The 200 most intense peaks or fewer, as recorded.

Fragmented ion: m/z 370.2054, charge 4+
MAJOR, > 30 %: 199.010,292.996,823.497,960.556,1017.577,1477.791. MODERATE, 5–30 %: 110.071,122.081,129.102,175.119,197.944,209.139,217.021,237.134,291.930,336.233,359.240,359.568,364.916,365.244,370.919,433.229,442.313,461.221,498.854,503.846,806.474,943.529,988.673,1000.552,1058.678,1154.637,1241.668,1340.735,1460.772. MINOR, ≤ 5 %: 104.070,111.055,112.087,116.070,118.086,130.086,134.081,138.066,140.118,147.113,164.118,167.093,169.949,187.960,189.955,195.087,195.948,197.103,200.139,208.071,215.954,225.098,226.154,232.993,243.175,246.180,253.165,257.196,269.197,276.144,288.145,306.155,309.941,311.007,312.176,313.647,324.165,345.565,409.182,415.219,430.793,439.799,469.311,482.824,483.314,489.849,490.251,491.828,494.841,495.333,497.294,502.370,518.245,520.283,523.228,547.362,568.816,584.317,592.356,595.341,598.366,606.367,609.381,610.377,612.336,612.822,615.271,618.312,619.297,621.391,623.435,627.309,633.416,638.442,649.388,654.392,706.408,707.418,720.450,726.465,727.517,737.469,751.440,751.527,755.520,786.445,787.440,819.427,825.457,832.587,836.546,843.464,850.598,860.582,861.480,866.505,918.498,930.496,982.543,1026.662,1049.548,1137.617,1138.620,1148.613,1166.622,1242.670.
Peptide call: HVSHGHGRIGKHR (secure)
Chemical formula: C62H100N28O15; Calculated mass: 1476.7923 Da; Matched intensity: 49%; Bonds covered: 10 of 12; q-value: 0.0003; Observed mass: 1476.792 Da; Residues whose order the peaks leave open: G7-R8, G10-K11
Peak assignments:
parent 1477.791
y(9) 1017.577
y(8) 960.556
y(7) 823.497
imm H 110.071
y(11) 1241.668
y(10) 1154.637
a(4) 433.229
y(12) 1340.735
b(4) 461.221
y(1) 175.119
y(9)-17 1000.552
a(2) 209.139
y(8)-17 943.529
b(2) 237.134
y(7)-17 806.474
b(5) 518.245
y(5) 610.377
b(3) 324.165
b(3)-18 306.155
b(11) 1166.622
y(2) 312.176
b(11)-18 1148.613
y(4) 497.294
y(10)-17 1137.617
a(5) 490.251
y(10)-17 13C 1138.620
imm R-17 112.087
y(11)-17^2+ 612.822
y(11) 13C 1242.670
y(11)-18^2+ 612.336

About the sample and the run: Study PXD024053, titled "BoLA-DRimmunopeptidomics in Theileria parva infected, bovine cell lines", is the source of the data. Origin (species): Bos taurus. Sample preparation did not include digestion with a protease.